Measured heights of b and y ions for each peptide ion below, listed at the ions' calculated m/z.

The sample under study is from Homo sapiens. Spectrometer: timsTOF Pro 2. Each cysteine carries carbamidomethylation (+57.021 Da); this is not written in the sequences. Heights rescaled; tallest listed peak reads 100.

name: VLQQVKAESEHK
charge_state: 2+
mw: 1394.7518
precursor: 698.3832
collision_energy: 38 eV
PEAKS
284.172,86 "y2" / 341.218,17 "b3" / 469.277,56 "b4" / 500.246,41 "y4"
568.345,51 "b5" / 629.289,100 "y5" / 700.326,57 "y6" / 828.421,73 "y7"
896.520,21 "b8" / 927.489,54 "y8" / 1055.548,17 "y9"

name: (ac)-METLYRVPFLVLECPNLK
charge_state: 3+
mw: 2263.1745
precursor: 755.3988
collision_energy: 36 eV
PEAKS
374.240,42 "y3" / 380.687,25 "y6²⁺" / 404.149,23 "b3" / 471.293,27 "y4"
516.763,86 "b8²⁺" / 517.233,51 "b4" / 590.297,67 "b9²⁺" / 631.323,60 "y5"
646.839,25 "b10²⁺" / 696.373,23 "b11²⁺" / 760.366,11 "y6" / 792.950,74 "y13²⁺"
873.450,65 "y7" / 874.482,11 "y14²⁺" / 931.024,35 "y15²⁺" / 935.466,45 "b7"
972.518,57 "y8" / 1046.069,100 "y17²⁺" / 1179.587,26 "b9" / 1292.671,60 "b10"
1329.724,14 "y11" / 1391.739,61 "b11"

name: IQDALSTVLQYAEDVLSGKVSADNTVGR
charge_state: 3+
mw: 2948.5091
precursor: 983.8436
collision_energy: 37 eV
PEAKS
357.177,26 "b3" / 428.214,35 "b4" / 541.298,48 "b5" / 546.299,12 "y5"
595.810,70 "y12²⁺" / 628.330,53 "b6" / 652.352,11 "y13²⁺" / 701.886,27 "y14²⁺"
729.378,24 "b7" / 819.396,11 "y8" / 828.446,14 "b8" / 859.439,11 "y17²⁺"
940.971,23 "y18²⁺" / 941.530,33 "b9" / 1061.542,100 "y20²⁺" / 1069.589,11 "b10"
1111.077,42 "y21²⁺" / 1161.600,28 "y22²⁺" / 1205.116,41 "y23²⁺" / 1232.652,48 "b11"
1261.658,28 "y24²⁺" / 1297.177,47 "y25²⁺" / 1303.689,25 "b12" / 1354.691,42 "y26²⁺"

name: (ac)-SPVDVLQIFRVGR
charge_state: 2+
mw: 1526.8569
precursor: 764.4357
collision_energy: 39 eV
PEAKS
326.171,23 "b3" / 441.198,79 "b4" / 487.310,77 "y4" / 540.266,100 "b5"
988.605,23 "y8" / 1041.562,44 "b9" / 1087.673,12 "y9" / 1301.769,11 "y11"

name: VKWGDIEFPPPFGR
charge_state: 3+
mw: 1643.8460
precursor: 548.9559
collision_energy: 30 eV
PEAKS
471.271,25 "b4" / 476.262,98 "y4" / 573.314,69 "y5" / 586.298,100 "b5"
670.367,71 "y6" / 975.493,38 "b8"

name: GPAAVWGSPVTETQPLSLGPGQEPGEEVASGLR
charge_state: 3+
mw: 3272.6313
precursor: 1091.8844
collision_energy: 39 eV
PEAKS
396.224,100 "b5" / 503.294,50 "y5" / 798.405,77 "y16²⁺" / 898.463,59 "y18²⁺"
1381.675,48 "b14" / 1482.718,64 "y15"

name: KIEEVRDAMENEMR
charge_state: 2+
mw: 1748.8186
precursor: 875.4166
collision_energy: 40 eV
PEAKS
306.159,100 "y2" / 549.245,81 "y4" / 870.468,38 "b7" / 880.365,32 "y7"
995.392,19 "y8" / 1201.588,74 "b10" / 1315.631,42 "b11"

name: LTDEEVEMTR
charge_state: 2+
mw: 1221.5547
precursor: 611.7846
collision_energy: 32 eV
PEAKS
215.139,42 "b2" / 276.167,36 "y2" / 330.166,16 "b3" / 407.207,18 "y3"
459.209,10 "b4" / 536.250,100 "y4" / 588.251,36 "b5" / 635.318,42 "y5"
687.320,5 "b6" / 764.361,84 "y6" / 893.403,28 "y7" / 1008.430,48 "y8"
1109.478,36 "y9"

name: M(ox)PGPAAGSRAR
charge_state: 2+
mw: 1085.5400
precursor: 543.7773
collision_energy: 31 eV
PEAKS
246.156,29 "y2" / 402.257,84 "y3" / 470.207,35 "b5" / 541.244,31 "b6"
546.311,91 "y5" / 617.348,100 "y6" / 688.385,65 "y7" / 912.436,64 "b10"

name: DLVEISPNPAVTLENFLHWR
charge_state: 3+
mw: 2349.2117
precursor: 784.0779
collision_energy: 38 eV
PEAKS
229.118,87 "b2" / 328.187,87 "b3" / 361.198,69 "y2" / 457.229,100 "b4"
498.257,35 "y3" / 501.251,90 "y7²⁺" / 608.317,37 "y9²⁺" / 611.341,65 "y4"
693.370,31 "y11²⁺" / 741.896,99 "y12²⁺" / 758.410,30 "y5" / 847.444,32 "y14²⁺"
872.453,72 "y6" / 890.960,83 "y15²⁺" / 947.502,39 "y16²⁺" / 1001.495,15 "y7"
1012.023,62 "y17²⁺" / 1036.531,31 "b10" / 1114.579,31 "y8" / 1215.627,96 "y9"
1236.647,14 "b12" / 1314.695,32 "y10" / 1385.732,72 "y11" / 1482.785,14 "y12"
1596.828,14 "y13"

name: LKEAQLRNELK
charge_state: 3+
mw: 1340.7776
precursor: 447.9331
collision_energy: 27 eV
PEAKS
260.197,78 "y2" / 371.229,48 "b3" / 486.285,22 "y8²⁺" / 503.282,48 "y4"
541.801,48 "b9²⁺" / 550.807,96 "y9²⁺" / 570.325,82 "b5" / 614.854,84 "y10²⁺"
772.468,96 "y6" / 900.526,54 "y7" / 1082.595,24 "b9" / 1100.606,100 "y9"

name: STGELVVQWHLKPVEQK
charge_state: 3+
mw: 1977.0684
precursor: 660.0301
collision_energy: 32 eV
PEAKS
275.171,15 "y2" / 375.151,68 "b4" / 404.214,68 "y3" / 488.235,100 "b5"
489.790,33 "y8²⁺" / 503.282,13 "y4" / 582.830,49 "y9²⁺" / 587.304,76 "b6"
600.335,85 "y5" / 646.859,79 "y10²⁺" / 696.393,72 "y11²⁺" / 728.430,31 "y6"
745.928,89 "y12²⁺" / 802.470,57 "y13²⁺" / 841.514,32 "y7" / 866.991,13 "y14²⁺"
895.502,84 "y15²⁺" / 978.573,31 "y8" / 1164.652,52 "y9" / 1250.653,73 "b11"
1292.711,13 "y10"